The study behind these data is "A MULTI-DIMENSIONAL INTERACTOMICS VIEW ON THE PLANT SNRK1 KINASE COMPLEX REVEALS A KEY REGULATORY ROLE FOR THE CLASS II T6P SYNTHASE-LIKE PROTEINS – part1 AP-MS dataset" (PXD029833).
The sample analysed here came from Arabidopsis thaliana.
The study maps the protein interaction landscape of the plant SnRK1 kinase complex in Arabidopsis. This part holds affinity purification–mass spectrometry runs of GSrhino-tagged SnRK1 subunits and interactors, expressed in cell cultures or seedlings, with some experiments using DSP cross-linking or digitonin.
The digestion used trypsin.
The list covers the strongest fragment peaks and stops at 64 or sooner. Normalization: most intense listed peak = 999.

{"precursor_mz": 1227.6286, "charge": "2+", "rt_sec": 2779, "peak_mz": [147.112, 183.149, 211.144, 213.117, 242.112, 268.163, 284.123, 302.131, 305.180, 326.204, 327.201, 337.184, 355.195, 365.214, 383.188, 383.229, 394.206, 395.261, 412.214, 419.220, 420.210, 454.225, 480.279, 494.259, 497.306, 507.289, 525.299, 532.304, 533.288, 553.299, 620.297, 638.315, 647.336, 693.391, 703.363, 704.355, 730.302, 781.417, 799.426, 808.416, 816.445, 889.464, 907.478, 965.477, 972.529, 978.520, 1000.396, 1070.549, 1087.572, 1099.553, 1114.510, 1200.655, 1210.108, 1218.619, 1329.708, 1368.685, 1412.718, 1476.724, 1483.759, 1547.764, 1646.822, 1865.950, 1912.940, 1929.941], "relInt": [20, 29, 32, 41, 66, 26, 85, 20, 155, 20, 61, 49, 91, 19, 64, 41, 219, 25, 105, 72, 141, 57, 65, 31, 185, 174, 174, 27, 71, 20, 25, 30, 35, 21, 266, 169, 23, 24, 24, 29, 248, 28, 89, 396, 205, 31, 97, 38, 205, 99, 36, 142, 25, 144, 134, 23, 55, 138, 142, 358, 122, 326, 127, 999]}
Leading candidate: GLSGPLPADVAM(ox)ELN(deam)GVLGNLNGTK
Estimated confidence: 98%
Elemental formula: C105H176N28O37S
Theoretical neutral mass: 2453.2472 Da
Share of listed intensity explained: 85%
Backbone bonds with an ion: 17 of 24
From protein: SUPPRESSOR-OF-WHITE-APRICOT/SURP RNA-binding domain containing protein 1 (SWAP1, O49570)
Position in protein: 262-286
Protein's organism: Arabidopsis thaliana
Neutral mass: 2453.243 Da
Fragment matches:
* 147.112 = y1
* 183.149 = internal PL-CO
* 211.144 = internal PL
* 242.112 = internal SGP
* 268.163 = internal GPL
* 284.123 = internal PAD
* 305.180 = y3
* 327.201 = internal GVLG
* 355.195 = internal LSGP
* 365.214 = internal GPLP
* 383.188 = internal PADV
* 394.206 = b5-H2O
* 412.214 = b5
* 419.220 = y4
* 454.225 = internal PADVA
* 494.259 = internal PLPAD
* 497.306 = a6
* 507.289 = b6-H2O
* 525.299 = b6
* 532.304 = y5
* 693.391 = b8
* 703.363 = y7
* 799.426 = y8-NH3
* 808.416 = b9
* 816.445 = y8
* 889.464 = b10-H2O
* 907.478 = b10
* 965.477 = y19 2+
* 972.529 = y10
* 978.520 = b11
* 1070.549 = y21 2+
* 1087.572 = y11
* 1200.655 = y12
* 1218.619 = p-H2O 2+
* 1329.708 = y13
* 1412.718 = y14-CH4SO
* 1476.724 = y14
* 1483.759 = y15-CH4SO
* 1547.764 = y15
* 1646.822 = y16
* 1865.950 = y19-CH4SO
* 1912.940 = y19-NH3
* 1929.941 = y19